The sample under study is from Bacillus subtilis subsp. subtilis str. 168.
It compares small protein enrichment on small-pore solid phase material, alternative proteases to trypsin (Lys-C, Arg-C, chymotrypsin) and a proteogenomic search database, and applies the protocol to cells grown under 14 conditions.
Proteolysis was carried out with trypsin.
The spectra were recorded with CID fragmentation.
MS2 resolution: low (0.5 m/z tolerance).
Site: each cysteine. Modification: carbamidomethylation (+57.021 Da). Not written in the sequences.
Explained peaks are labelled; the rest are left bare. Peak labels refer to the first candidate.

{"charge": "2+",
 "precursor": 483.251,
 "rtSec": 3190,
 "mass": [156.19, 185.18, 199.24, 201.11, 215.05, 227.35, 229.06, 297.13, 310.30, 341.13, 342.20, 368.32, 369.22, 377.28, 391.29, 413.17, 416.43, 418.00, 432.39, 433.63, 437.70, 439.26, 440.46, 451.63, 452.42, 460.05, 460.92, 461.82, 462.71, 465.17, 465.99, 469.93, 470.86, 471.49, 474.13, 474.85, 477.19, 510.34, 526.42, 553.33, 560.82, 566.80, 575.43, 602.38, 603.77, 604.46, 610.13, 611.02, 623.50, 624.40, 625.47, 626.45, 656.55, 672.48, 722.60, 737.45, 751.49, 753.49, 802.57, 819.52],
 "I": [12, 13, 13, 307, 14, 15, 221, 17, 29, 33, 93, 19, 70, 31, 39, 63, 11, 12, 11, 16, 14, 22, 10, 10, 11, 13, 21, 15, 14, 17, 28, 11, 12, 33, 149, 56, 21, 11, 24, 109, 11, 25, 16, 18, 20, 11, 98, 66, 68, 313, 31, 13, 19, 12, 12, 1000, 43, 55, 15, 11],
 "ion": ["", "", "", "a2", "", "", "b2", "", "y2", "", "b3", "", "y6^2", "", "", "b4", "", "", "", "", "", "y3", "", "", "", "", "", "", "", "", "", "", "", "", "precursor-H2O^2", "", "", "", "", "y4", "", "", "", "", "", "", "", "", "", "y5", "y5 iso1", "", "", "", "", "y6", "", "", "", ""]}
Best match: DILANEYK
Confidence in the match: very strong
Mods: none; Chemical formula: C43H68N10O15; Explained intensity: 69%; Protein match: DNA gyrase subunit A (gyrA, P05653)